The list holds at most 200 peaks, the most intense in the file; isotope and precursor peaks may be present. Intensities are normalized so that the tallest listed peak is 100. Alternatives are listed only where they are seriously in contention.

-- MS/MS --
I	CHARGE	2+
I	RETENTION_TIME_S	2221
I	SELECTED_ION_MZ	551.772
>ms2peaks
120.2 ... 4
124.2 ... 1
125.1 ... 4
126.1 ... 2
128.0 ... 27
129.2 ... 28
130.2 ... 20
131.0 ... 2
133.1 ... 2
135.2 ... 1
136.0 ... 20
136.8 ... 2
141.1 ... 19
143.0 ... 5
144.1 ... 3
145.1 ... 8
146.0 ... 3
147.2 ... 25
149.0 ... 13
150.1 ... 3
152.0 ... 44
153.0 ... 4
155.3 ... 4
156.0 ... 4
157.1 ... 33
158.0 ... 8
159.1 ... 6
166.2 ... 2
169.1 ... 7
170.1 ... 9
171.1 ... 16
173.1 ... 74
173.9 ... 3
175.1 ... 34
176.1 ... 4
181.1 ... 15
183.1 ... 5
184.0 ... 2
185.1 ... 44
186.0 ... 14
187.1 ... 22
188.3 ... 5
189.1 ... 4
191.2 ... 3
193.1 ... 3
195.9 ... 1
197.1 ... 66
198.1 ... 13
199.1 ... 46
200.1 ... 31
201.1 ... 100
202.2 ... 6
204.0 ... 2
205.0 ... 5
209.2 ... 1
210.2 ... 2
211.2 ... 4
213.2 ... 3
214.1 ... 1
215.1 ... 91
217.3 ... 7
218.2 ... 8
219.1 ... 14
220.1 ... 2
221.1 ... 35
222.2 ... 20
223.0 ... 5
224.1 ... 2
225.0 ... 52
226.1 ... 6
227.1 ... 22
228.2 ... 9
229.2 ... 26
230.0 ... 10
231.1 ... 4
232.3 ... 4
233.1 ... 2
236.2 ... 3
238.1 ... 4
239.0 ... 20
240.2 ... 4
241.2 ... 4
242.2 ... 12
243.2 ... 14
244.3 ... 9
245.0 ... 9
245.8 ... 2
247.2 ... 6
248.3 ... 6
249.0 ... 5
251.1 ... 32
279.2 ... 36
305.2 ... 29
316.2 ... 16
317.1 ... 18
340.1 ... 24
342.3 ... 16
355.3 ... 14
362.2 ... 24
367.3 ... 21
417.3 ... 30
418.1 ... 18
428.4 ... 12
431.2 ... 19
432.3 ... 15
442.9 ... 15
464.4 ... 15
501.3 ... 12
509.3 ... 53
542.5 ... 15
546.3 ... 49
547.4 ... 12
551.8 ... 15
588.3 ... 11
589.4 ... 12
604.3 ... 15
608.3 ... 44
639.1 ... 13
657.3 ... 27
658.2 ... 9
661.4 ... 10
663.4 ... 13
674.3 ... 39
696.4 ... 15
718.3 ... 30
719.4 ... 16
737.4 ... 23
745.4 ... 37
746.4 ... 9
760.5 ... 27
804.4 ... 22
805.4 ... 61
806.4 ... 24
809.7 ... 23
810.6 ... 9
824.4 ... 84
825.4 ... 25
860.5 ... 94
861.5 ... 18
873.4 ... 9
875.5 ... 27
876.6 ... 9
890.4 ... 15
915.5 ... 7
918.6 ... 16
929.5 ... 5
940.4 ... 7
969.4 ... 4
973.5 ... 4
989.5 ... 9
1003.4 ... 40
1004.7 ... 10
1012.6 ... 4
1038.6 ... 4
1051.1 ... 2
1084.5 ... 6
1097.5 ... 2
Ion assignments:
- 157.1: y1-H2O
- 175.1: y1
- 215.1: a2
- 243.2: b2
- 340.1: b3-H2O
- 417.3: y3
- 546.3: y4
- 547.4: y4 isotope
- 674.3: y5
- 745.4: y6
- 746.4: y6 isotope
- 860.5: y7
- 861.5: y7 isotope
- 973.5: y8
Sequence: ELDAQELER
Reliability: 99%
Modifications: none; Bonds covered: 7 of 8; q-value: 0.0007; Precursor neutral mass: 1101.529 Da; Order not shown by the fragments: L7-E8

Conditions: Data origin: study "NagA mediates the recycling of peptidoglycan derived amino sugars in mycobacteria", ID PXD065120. Sample species: Mycolicibacterium smegmatis. Sample conditions: material: whole cells; medium: Middlebrook 7H9; time: mid-exponential phase (OD600 0.8); genotype: nagA deletion mutant. The protease here was trypsin. Instrument used: Orbitrap Fusion. Fragment m/z values are accurate only to about 0.5.